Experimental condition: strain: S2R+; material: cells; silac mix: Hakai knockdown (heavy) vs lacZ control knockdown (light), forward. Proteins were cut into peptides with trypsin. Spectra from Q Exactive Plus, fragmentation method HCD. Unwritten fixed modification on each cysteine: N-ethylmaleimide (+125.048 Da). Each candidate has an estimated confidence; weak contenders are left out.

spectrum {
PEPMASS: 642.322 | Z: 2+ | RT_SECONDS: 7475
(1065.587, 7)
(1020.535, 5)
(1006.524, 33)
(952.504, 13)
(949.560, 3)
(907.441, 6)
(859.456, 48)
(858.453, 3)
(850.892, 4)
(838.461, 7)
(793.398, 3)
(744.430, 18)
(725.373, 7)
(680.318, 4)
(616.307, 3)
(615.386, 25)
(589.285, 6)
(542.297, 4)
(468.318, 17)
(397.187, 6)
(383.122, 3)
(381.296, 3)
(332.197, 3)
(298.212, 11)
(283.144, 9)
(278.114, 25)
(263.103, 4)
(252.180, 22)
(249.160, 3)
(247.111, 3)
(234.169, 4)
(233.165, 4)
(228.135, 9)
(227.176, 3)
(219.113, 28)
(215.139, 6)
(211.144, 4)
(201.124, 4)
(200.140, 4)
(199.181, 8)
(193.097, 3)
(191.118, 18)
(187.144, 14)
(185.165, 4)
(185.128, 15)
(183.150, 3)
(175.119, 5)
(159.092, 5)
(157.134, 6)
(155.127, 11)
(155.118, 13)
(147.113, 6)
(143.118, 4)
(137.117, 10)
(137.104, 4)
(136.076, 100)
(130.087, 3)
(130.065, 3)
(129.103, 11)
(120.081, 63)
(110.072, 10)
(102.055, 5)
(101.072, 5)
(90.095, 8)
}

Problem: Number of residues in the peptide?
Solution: 11 residues in total.

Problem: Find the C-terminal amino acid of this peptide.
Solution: R = arginine.

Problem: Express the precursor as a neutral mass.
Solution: 1282.629 Da, calculated as (m/z − 1.00728) × 2.

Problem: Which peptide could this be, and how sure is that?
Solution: GGYFDEFGIIR(+10.01) (very strong)

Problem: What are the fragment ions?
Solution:
102.055,imm E
120.081,imm F
136.076,imm Y
185.128,y1
199.181,internal-II-CO
227.176,internal-II
263.103,internal-FD
278.114,b3
298.212,y2
468.318,y4
615.386,y5
744.430,y6
859.456,y7
1006.524,y8

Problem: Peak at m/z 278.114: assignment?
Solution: The peak at m/z 278.114 is b3: the first 3 residues (GGY), charge 1+.

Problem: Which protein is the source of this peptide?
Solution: Glucose-6-phosphate 1-dehydrogenase (G6pd, P12646), residues 251 to 261.